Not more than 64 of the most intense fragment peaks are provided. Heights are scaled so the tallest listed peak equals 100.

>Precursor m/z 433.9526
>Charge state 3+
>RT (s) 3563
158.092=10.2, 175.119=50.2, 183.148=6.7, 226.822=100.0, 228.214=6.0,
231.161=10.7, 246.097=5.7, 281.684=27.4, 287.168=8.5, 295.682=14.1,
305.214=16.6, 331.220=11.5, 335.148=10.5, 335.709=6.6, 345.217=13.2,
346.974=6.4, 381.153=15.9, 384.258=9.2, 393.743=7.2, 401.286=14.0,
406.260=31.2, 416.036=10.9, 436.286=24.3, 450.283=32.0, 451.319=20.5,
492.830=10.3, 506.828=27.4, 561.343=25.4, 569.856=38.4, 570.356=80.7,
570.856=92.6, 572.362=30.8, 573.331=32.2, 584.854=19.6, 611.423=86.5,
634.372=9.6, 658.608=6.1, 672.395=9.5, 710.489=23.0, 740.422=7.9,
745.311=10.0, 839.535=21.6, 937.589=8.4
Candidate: (tmtpro)-REVPILLR
Match confidence: confident
Close rivals: n/a
Elemental formula: C53[13C]7H107N15[15N]2O14; Theoretical neutral mass: 1298.8359 Da; Error: +0.1 ppm; Bond coverage: 7 of 7; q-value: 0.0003; Precursor neutral mass: 1298.836 Da; Order not shown by the fragments: none
Assigned peaks: y5+ = 611.423, y1+ = 175.119, b2-NH3+ = 573.331, b5++ = 450.283, b6++ = 506.828, y6+ = 710.489, y7+ = 839.535, intact tag = 305.214, b2++ = 295.682, y3+ = 401.286, b3++ = 345.217, b1++ = 231.161, y1-NH3+ = 158.092, b3-NH3+ = 672.395, y3-NH3+ = 384.258, b2-NH3++ = 287.168, b4++ = 393.743

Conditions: For digestion, trypsin was used. Spectra were acquired on Orbitrap Fusion Lumos.